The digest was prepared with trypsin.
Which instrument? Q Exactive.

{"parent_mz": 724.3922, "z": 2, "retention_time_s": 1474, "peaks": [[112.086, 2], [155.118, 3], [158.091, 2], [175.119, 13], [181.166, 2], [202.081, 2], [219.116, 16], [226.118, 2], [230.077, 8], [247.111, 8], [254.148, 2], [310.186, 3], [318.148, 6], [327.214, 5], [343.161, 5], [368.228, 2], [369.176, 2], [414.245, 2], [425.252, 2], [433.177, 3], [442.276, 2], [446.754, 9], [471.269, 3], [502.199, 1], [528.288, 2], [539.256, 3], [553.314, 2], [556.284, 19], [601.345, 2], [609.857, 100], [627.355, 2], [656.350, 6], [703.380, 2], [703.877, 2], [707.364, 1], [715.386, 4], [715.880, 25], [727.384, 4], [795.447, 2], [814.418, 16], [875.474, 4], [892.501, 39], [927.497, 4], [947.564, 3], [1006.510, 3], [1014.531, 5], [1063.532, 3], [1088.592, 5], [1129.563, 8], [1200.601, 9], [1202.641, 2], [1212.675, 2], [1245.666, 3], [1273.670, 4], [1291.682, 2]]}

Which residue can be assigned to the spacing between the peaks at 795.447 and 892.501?
That is a gap of 97.054, so it matches proline (P) (residue mass 97.053).

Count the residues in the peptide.
The peptide is 14 residues long.

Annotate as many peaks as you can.
175.119 (y1 +R), 442.276 (y4 +GPL), 627.355 (y6 +GQ), 795.447 (y8 +PA), 892.501 (y9 +P), 446.754 (y9++), 553.314 (y11++ +GR), 609.857 (y12++ +L), 230.077 (b2 +ND), 343.161 (b3 +L), 556.284 (b5 +GR), 1006.510 (b10), 1063.532 (b11 +G), 1273.670 (b13 +PL), 158.091 (y1-NH3), 368.228 (y3-NH3), 425.252 (y4-NH3), 875.474 (y9-NH3), 1088.592 (y11-NH3), 601.345 (y12-NH3++), 539.256 (b5-NH3), 202.081 (a2), 528.288 (a5), 1245.666 (a13), 715.386 (parent-H2O++), 715.880 (parent-NH3++), 226.118 (internal PAG), 327.214 (internal LGR), 112.086 (imm. R-NH3)

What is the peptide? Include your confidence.
NDLGRPPAGQGPLR
Est. probability: 99%

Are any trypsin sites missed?
None present.

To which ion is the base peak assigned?
It is y12++ at m/z 609.857: the last 12 residues (LGRPPAGQGPLR), charge 2+.

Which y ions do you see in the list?
y1, y4, y6, y8, y9, y11 and y12.